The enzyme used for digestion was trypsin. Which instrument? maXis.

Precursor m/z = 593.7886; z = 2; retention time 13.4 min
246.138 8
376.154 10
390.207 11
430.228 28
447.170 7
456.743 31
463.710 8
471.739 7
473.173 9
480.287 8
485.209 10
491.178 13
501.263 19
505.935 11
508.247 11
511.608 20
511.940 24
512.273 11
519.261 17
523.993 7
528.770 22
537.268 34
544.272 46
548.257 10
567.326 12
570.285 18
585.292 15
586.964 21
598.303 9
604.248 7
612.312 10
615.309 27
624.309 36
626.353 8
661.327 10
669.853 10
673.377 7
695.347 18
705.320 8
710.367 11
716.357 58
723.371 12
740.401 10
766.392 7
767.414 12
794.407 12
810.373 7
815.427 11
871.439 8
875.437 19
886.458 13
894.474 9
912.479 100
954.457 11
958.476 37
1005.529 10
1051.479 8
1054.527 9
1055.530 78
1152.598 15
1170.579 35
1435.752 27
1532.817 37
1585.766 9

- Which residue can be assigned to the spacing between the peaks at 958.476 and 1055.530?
  Peak-to-peak difference 97.054; matches proline (P), residue mass 97.053.

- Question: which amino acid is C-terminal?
  Lysine (K)

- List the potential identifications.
  MPSMNIQTHK [0.99]

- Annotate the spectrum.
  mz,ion
1055.530,y9
958.476,y8
519.261,y9-H2O^2
723.371,y6-NH3
740.401,y6
626.353,y5
871.439,y7
447.170,b4
Looks chimeric with: QDPPSVVVTSHQAPGEK (3+), giving y4 430.228, y5 501.263, y9 954.457, y11 1152.598, y14 1435.752